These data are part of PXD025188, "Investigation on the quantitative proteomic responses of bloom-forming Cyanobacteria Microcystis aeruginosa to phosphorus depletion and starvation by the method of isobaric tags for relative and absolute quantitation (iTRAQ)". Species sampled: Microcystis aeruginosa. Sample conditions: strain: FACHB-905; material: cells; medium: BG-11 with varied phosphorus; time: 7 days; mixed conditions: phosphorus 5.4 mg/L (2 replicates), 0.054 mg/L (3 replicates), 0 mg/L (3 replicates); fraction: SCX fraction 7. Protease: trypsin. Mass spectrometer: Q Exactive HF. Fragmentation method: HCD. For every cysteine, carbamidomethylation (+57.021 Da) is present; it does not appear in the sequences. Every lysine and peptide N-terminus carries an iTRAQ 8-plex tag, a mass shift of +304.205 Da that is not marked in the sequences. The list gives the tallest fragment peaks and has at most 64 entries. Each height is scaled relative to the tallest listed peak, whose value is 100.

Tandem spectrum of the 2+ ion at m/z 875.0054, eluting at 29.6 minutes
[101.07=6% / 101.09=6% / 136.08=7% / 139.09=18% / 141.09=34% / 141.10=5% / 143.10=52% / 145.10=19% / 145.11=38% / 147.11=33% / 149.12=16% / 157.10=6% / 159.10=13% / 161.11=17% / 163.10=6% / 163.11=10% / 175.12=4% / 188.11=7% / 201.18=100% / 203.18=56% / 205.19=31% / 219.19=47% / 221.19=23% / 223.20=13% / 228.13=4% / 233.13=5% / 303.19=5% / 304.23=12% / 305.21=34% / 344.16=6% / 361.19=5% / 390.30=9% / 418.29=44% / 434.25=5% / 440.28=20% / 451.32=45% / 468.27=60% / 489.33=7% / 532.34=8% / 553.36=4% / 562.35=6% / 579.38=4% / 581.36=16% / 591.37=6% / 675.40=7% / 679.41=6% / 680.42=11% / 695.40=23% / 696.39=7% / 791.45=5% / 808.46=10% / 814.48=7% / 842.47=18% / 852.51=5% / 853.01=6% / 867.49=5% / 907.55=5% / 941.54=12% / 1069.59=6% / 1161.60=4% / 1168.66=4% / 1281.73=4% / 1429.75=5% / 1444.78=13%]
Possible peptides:
1) YINFVQTQK (99%)
Chemical formula: C67[13C]14H129N19[15N]2O21 | Theoretical neutral mass: 1748.0082 Da | Precursor error: -6.8 ppm | Matched intensity: 29% | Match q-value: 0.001 | Order taken from the database: none
What each peak is: 101.07: Imm-Q, 136.08: Imm-Y, 305.21: intact tag, 440.28: a1, 451.32: y1, 468.27: b1, 553.36: a2, 562.35: y2-NH3, 579.38: y2, 581.36: b2, 680.42: y3, 695.40: b3, 791.45: y4-NH3, 814.48: a4, 842.47: b4, 907.55: y5, 941.54: b5, 1069.59: b6, 1168.66: y7, 1281.73: y8